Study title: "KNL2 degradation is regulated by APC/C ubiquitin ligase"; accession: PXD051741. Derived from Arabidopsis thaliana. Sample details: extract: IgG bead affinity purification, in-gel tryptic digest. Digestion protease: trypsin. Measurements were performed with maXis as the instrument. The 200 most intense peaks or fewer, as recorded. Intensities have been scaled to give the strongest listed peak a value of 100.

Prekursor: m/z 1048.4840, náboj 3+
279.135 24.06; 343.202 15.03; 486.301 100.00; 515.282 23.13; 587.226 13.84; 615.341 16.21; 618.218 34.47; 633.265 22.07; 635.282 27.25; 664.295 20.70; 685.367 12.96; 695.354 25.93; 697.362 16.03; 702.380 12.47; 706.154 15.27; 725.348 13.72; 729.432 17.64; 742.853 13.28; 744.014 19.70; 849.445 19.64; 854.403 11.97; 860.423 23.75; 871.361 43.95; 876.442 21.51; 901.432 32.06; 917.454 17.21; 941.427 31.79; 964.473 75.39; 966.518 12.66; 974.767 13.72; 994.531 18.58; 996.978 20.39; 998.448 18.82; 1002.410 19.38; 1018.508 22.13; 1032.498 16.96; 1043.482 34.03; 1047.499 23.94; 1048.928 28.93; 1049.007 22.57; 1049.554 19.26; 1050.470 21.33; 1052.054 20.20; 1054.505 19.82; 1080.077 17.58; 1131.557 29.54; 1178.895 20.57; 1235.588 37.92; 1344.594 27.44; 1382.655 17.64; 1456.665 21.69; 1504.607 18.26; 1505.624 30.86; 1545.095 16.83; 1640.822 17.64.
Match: LC(cam)DNDPGVMGATLC(cam)PLFDLISEDVNSYK (0.90)
Modifications: carbamidomethylation on C2 and carbamidomethylation on C14
Chemical formula: C135H211N33O47S3
Mass error: +0.1 ppm
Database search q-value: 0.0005
Assignments: 618.218 b5, 725.348 y6, 854.403 y7, 871.361 b8, 941.427 y8, 1002.410 b9, 1054.505 y9, 1344.594 b13, 1504.607 b14